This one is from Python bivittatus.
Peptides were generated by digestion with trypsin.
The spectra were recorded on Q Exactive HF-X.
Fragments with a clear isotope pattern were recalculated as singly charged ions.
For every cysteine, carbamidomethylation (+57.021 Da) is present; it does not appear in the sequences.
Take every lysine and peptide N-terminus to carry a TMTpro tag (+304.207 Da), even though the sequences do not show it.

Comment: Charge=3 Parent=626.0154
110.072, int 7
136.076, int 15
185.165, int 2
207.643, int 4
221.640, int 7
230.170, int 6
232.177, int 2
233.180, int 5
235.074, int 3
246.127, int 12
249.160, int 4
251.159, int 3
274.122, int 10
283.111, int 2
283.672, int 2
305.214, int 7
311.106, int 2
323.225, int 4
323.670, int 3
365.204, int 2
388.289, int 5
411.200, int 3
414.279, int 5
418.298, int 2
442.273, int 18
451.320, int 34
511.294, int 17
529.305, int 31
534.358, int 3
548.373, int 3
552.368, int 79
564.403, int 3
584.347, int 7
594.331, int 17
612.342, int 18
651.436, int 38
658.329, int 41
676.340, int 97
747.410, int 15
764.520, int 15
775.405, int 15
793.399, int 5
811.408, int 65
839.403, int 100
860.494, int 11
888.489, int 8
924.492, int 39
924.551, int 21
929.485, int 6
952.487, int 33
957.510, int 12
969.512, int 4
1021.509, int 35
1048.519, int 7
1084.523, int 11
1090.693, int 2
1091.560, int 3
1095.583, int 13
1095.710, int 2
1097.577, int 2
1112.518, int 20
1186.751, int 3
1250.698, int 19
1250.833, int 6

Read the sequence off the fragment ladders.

Since the precursor at m/z 626.0154 has charge 3+, its neutral mass is 1875.024 Da.

The y series goes from the C-terminus, and its starting value is water plus a proton (19.018):
y1 451.320: +432.302 = K(+304.21)
y2 552.368: +101.048 = T
y3 651.436: +99.068 = V
y4 764.520: +113.084 = L/I
y5 924.551: +160.031 = C(+57.02)
From the final y ion to the full peptide (MH+): 951.48 = a stretch that the mass alone does not identify

Take a proton (1.007) as the start and read the b series from the N-terminus:
b1 442.273: +441.266 = H with the terminal +304.21
b2 529.305: +87.032 = S
b3 676.340: +147.035 = M(+15.99)
b4 839.403: +163.063 = Y
b5 952.487: +113.084 = L/I
b6 1112.518: +160.031 = C(+57.02)

HSM[Oxidation]YICLVTK, calculated mass 1875.024 Da, is the peptide that was matched. The ladders do not distinguish L from I.

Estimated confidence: secure
Ions assigned: {"110.072": "H immonium", "136.076": "Y immonium", "221.640": "b1^2+", "235.074": "int SM[Oxidation]", "246.127": "int IC-CO", "274.122": "int IC", "283.111": "int M[Oxidation]Y-CO", "305.214": "tag ion", "311.106": "int M[Oxidation]Y", "411.200": "b4-H2O^2+", "414.279": "a1", "442.273": "b1", "451.320": "y1", "511.294": "b2-H2O", "529.305": "b2", "534.358": "y2-H2O", "552.368": "y2", "612.342": "b3-CH4SO", "651.436": "y3", "658.329": "b3-H2O", "676.340": "b3", "764.520": "y4", "775.405": "b4-CH4SO", "811.408": "a4", "839.403": "b4", "888.489": "b5-CH4SO", "924.492": "a5", "924.551": "y5", "952.487": "b5", "1048.519": "b6-CH4SO", "1084.523": "a6", "1112.518": "b6"}